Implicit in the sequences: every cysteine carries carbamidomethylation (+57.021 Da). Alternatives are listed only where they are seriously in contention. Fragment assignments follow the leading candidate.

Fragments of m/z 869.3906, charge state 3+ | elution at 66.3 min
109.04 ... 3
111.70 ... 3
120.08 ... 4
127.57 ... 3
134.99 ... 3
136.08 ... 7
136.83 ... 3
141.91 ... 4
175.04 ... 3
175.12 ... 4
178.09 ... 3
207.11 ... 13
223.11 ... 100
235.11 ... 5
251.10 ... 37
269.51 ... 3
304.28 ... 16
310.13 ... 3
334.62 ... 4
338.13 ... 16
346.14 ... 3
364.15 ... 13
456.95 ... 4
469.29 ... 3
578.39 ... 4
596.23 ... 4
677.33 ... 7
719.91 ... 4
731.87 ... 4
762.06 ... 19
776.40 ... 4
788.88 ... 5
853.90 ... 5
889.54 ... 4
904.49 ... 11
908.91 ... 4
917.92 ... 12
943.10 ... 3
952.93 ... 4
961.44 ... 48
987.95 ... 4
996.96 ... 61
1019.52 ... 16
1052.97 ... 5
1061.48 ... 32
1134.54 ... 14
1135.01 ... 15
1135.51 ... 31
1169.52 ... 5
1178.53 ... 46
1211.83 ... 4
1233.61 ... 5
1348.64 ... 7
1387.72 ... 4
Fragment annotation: {"y1 +R": 175.12, "y5": 677.33, "y6 +V": 776.40, "y7 +K": 904.49, "y8 +D": 1019.52, "y9 +D": 1134.54, "y10 +V": 1233.61, "y11 +D": 1348.64, "y13^2+ +DL": 788.88, "y15^2+ +EE": 917.92, "y16^2+ +S": 961.44, "y17^2+ +A": 996.96, "y18^2+ +E": 1061.48, "y19^2+ +F": 1135.01, "y20^2+ +S": 1178.53, "b2 +SY": 251.10, "b3 +S": 338.13, "y15-H2O^2+": 908.91, "y17-H2O^2+": 987.95, "y18-NH3^2+": 1052.97, "y20-H2O^2+": 1169.52, "b5-H2O": 596.23, "a2": 223.11, "SF-CO internal": 207.11, "SF internal": 235.11, "SFE-H2O internal": 346.14, "SFE internal": 364.15, "F immonium": 120.08, "Y immonium": 136.08, "y19^2+ iso1": 1135.51}
Candidates:
1. SYSFEASEEDLDVDDKVEELMR (confidence 0.99)
Mods: none
Chemical formula: C110H168N26O45S
Theoretical neutral mass: 2605.1378 Da
Error: +4.7 ppm
Matched intensity: 83%
Bonds covered: 15 of 21
Protein match: Homeobox-containing protein 1 (HMBOX1, Q6NT76)
Protein positions: 146-167
Protein's organism: Homo sapiens
Observed mass: 2605.150 Da
Order not fixed by the main ion series: S1-Y2, D10-L11, E18-M21

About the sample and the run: Organism(s): Homo sapiens. Recorded for this sample: strain: U2OS; material: cells; extract: SUMO-modified peptides enriched; method: Q Exactive HF, fractionated; fraction: fraction 1. Digestion protease: trypsin. Fragment ions were generated by HCD.